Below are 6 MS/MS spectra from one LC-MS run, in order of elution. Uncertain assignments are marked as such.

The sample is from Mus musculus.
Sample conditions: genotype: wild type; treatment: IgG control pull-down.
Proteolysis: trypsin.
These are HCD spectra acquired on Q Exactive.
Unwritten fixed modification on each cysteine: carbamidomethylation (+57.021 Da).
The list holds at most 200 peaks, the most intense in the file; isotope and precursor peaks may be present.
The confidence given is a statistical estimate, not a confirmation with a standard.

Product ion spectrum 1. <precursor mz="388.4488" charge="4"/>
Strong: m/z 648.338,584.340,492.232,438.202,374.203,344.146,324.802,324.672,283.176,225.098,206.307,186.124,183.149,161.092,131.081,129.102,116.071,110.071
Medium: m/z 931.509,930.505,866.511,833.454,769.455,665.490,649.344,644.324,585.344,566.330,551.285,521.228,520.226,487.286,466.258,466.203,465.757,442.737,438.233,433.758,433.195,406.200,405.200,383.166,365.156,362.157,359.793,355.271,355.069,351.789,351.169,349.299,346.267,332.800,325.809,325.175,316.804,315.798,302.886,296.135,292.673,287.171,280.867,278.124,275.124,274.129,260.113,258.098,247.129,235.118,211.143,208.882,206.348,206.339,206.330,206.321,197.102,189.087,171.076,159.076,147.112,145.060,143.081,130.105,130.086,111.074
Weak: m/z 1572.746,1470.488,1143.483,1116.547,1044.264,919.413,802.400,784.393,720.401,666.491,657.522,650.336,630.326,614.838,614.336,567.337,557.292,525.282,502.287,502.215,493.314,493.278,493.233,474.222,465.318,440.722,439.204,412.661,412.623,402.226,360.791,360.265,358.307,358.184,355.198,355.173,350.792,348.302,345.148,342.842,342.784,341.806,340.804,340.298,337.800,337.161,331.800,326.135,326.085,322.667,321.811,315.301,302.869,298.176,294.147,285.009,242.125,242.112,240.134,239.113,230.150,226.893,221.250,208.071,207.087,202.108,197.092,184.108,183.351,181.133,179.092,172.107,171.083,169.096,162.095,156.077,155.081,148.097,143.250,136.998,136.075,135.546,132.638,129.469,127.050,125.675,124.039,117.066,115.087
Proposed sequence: TSASHHPGKPLSGM(+15.99)K
Reliability: 99%
Organism: Mus musculus
Identified fragments:
110.07	immonium H
111.07	immonium H M+1
129.10	y1-H2O
130.09	y1-NH3
130.11	y1-H2O M+1
147.11	y1
161.09	a2
162.10	a2 M+1
171.08	b2-H2O
189.09	b2
230.15	y2-CH4SO
242.11	b3-H2O
278.12	int. ASH-H2O
283.18	int. PGK
287.17	y3-CH4SO
292.67	y6-CH4SO²⁺
294.15	y2
296.14	int. ASH
298.18	int. PLS
324.67	y6²⁺
325.18	y6²⁺ M+1
344.15	int. SHH-H2O
345.15	int. SHH-H2O M+1
351.17	y3
355.20	int. PLSG
362.16	int. SHH
374.20	y4-CH4SO
383.17	int. SASH
433.20	int. ASHH
433.76	y9-CH4SO²⁺
438.20	y4
439.20	y4 M+1
465.76	y9²⁺
466.20	b5-H2O
466.26	y9²⁺ M+1
487.29	y5-CH4SO
493.31	int. PGKPL
525.28	y10-H2O²⁺
551.29	y5
557.29	b11²⁺
584.34	y6-CH4SO
585.34	y6-CH4SO M+1
630.33	y6-H2O
648.34	y6
649.34	y6 M+1
769.46	y8-CH4SO
833.45	y8
866.51	y9-CH4SO
930.51	y9
931.51	y9 M+1

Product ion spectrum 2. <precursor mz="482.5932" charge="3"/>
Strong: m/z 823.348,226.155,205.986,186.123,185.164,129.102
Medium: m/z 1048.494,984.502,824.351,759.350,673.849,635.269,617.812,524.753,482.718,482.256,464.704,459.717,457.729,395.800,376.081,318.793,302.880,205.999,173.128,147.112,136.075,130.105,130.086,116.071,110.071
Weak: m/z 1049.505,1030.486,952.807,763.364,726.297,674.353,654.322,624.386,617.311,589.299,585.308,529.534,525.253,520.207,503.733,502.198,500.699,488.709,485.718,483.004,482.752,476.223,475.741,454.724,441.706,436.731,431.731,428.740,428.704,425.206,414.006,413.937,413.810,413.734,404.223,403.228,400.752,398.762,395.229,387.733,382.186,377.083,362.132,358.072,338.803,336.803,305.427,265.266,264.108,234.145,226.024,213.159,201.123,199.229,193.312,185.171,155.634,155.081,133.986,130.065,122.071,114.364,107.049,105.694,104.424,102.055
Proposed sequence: VLGKPKPEEM(+15.99)SSK
Reliability: 99%
Organism: Mus musculus
Identified fragments:
102.06	immonium E
129.10	y1-H2O
130.09	y1-NH3
130.11	y1-H2O M+1
147.11	y1
185.16	a2
213.16	b2
234.15	y2
476.22	y8²⁺
524.75	y9²⁺
525.25	y9²⁺ M+1
585.31	y11-CH4SO²⁺
617.31	y11²⁺
673.85	y12²⁺
674.35	y12²⁺ M+1
726.30	y6
759.35	y7-CH4SO
823.35	y7
824.35	y7 M+1
984.50	y9-CH4SO
1030.49	y9-H2O
1048.49	y9
1049.51	y9 M+1

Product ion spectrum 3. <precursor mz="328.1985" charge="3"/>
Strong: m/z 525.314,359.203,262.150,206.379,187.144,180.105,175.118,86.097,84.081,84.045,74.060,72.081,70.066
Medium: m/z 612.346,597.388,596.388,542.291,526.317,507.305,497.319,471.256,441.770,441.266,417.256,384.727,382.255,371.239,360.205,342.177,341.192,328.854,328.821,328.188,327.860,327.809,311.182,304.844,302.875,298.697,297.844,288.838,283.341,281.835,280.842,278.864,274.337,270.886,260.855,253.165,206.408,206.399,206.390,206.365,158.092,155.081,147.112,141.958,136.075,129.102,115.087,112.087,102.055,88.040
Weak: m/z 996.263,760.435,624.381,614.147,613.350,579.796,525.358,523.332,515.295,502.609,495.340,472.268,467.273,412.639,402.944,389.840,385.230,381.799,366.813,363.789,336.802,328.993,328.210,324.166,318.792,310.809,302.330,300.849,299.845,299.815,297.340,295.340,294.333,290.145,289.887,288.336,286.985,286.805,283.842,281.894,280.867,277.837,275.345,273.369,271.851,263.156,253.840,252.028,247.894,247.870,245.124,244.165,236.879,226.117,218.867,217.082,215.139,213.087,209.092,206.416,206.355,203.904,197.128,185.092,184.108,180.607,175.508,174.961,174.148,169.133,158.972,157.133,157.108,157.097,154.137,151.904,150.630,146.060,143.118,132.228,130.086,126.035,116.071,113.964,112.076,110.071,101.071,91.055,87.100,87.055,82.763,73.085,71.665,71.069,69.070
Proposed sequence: RTLPKPDR
Reliability: 65%
Identified fragments:
70.07	immonium P
71.07	immonium P M+1
74.06	immonium T
84.08	immonium K-NH3
86.10	immonium L/I
87.10	immonium L/I M+1
88.04	immonium D
112.09	immonium R-NH3
157.11	y1-H2O
158.09	y1-NH3
175.12	y1
290.15	y2
298.70	b5²⁺
371.24	b3
515.30	y4
596.39	b5
597.39	b5 M+1
612.35	y5
613.35	y5 M+1

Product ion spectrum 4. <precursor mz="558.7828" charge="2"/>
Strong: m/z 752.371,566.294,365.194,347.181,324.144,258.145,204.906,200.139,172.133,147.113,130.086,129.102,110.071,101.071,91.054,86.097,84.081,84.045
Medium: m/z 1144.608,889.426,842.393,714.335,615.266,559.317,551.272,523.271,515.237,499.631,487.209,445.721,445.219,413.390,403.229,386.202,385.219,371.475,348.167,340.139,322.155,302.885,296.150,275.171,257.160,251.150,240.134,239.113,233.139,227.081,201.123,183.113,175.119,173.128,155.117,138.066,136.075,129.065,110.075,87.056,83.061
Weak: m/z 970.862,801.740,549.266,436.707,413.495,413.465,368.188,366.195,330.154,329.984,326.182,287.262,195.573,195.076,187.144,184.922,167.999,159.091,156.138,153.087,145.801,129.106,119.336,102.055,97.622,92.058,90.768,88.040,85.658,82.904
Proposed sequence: NLHWYQQK
Reliability: 99%
Identified fragments:
84.05	immonium Q-NH3
84.08	immonium K-NH3
86.10	immonium L/I
87.06	a1
101.07	immonium Q
110.07	immonium H
129.10	y1-H2O
130.09	y1-NH3
136.08	immonium Y
147.11	y1
159.09	immonium W
200.14	a2
251.15	int. LH
257.16	y2-H2O
258.15	y2-NH3
275.17	y2
296.15	int. HW-CO
324.14	int. HW
347.18	b3-H2O
348.17	b3-NH3
365.19	b3
366.20	b3 M+1
385.22	y3-H2O
386.20	y3-NH3
403.23	y3
436.71	y6-NH3²⁺
445.22	y6²⁺
445.72	y6²⁺ M+1
487.21	int. HWY
549.27	y4-NH3
551.27	b4
566.29	y4
615.27	int. HWYQ
714.34	b5
752.37	y5
842.39	b6
889.43	y6

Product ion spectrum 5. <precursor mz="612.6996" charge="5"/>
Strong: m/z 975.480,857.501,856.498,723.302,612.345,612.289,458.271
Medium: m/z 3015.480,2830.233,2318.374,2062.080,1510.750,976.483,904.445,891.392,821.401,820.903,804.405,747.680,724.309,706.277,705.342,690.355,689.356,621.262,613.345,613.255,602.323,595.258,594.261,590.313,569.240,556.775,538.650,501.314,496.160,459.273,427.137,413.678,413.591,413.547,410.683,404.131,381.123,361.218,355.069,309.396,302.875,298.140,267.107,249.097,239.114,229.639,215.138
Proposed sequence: AQEHQEPAESALKGETGALHANTSGSPSVR
Reliability: 90%
Organism: Mus musculus
Identified fragments:
229.64	y4²⁺
239.11	int. EH-CO
249.10	int. EH-H2O
267.11	int. EH
298.14	int. EPA
361.22	y3
410.68	b7²⁺
458.27	y4
459.27	y4 M+1
556.78	y11²⁺
594.26	b5
602.32	y6
689.36	y7
690.36	y7 M+1
706.28	b6-NH3
723.30	b6
724.31	b6 M+1
820.90	y17²⁺
821.40	y17²⁺ M+1
891.39	b8
904.45	y9
975.48	y10
976.48	y10 M+1

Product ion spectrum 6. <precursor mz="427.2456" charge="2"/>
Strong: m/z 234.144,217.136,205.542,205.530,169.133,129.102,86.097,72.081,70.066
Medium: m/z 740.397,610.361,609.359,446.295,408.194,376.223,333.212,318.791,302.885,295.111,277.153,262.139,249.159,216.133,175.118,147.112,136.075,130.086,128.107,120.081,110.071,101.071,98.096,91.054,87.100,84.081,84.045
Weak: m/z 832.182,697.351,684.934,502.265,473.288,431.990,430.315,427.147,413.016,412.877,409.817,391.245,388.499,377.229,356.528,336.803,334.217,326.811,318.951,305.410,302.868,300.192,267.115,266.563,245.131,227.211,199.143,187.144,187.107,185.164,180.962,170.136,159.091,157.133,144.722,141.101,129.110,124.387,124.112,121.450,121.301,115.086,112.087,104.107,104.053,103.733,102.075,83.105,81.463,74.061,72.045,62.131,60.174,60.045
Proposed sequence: LMYLVSK
Reliability: 99%
Organism: Mus musculus
Identified fragments:
60.05	immonium S
72.08	immonium V
84.08	immonium K-NH3
86.10	immonium L/I
87.10	immonium L/I M+1
104.05	immonium M
129.10	y1-H2O
130.09	y1-NH3
136.08	immonium Y
147.11	y1
216.13	y2-H2O
217.14	a2
234.14	y2
245.13	b2
300.19	int. LVS
333.21	y3
334.22	y3 M+1
376.22	int. YLV
377.23	int. YLV M+1
408.19	b3
446.30	y4
609.36	y5
610.36	y5 M+1
740.40	y6